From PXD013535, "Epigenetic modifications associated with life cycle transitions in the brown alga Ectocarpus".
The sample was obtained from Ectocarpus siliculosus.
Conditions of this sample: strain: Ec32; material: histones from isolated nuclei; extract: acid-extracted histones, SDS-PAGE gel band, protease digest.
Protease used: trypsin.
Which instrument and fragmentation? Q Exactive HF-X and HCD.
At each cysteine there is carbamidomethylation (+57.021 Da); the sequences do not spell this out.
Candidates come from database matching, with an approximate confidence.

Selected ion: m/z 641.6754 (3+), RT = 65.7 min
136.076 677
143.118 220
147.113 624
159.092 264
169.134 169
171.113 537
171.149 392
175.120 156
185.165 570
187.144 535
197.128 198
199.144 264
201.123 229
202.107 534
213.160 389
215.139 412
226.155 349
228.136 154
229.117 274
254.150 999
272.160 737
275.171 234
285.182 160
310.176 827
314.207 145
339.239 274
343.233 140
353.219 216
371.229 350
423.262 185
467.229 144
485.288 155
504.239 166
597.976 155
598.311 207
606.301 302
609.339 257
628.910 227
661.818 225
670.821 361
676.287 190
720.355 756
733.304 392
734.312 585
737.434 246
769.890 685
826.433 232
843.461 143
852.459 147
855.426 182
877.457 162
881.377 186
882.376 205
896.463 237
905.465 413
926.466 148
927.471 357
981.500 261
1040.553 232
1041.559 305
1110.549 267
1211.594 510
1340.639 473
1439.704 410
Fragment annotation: 136.076 (Imm-Y); 143.118 (a2); 147.113 (y1); 159.092 (Imm-W); 171.113 (b2); 171.149 (internal VV-CO); 185.165 (internal LV-CO); 187.144 (internal TL-CO); 197.128 (internal TL-H2O); 199.144 (internal VV); 201.123 (internal VE-CO); 213.160 (internal LV); 215.139 (internal TL); 229.117 (internal VE); 254.150 (b3-H2O); 272.160 (b3); 310.176 (y2); 314.207 (internal TLV); 371.229 (internal GTLV); 423.262 (y3); 606.301 (y9++); 609.339 (y4); 661.818 (y10-H2O++); 670.821 (y10++); 720.355 (y11++); 737.434 (y5); 769.890 (y12++); 826.433 (y13++); 852.459 (y6); 896.463 (y15-H2O++); 905.465 (y15++); 981.500 (y7); 1110.549 (y8); 1211.594 (y9); 1340.639 (y10); 1439.704 (y11)
Call: IGTLVVETEEDKWIYK
Confidence: 0.99
Molecular formula: C89H139N19O28 | Mass error: +0.4 ppm | Organism: Ectocarpus siliculosus | Observed mass: 1922.004 Da